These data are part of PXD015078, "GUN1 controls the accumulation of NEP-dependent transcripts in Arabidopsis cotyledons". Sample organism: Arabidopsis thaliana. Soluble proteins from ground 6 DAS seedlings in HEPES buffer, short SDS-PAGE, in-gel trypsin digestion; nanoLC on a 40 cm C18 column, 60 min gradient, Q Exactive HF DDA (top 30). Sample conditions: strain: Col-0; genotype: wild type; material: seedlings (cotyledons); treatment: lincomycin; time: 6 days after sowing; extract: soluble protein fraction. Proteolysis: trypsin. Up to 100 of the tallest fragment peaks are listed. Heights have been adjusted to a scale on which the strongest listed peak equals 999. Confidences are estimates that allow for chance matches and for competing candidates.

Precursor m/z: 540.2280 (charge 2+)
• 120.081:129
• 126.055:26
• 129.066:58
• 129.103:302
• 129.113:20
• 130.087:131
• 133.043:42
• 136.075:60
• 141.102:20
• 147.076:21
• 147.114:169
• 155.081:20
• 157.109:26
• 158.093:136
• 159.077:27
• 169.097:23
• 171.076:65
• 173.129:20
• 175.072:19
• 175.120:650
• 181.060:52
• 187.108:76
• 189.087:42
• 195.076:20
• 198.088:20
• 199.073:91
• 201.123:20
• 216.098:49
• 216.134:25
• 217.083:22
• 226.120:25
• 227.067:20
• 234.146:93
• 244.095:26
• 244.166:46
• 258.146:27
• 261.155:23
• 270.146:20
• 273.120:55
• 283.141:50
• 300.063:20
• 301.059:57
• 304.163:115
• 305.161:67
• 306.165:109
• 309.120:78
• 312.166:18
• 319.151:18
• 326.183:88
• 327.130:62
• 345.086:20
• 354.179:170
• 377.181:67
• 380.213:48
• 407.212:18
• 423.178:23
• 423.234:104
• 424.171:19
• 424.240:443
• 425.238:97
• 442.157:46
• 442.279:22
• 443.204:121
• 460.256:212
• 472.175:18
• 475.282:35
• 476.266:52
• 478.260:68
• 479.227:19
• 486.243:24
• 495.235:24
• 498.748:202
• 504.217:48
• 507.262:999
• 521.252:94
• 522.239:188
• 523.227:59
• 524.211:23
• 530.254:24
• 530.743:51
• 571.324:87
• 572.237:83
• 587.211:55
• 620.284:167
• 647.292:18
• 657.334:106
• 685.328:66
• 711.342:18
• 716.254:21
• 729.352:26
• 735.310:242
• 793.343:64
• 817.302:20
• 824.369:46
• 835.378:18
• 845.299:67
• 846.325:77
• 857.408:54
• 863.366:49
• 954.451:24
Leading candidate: ESQDC[+57.0215]GVER (0.99)
Modifications: carbamidomethylation on C5
Elemental formula: C40H66N14O19S
Monoisotopic mass: 1078.4349 Da
Error: +6.0 ppm
Share of listed intensity explained: 24%
Backbone bonds with an ion: 6 of 8
Measured neutral mass: 1078.441 Da
Fragment assignments:
129.113  immonium R
133.043  immonium C(cam)
157.109  y1-H2O
158.093  y1-NH3
175.120  y1
189.087  a2
199.073  b2-H2O
217.083  b2
304.163  y2
327.130  b3-H2O
442.157  b4-H2O
460.256  y4
620.284  y5
735.310  y6
863.366  y7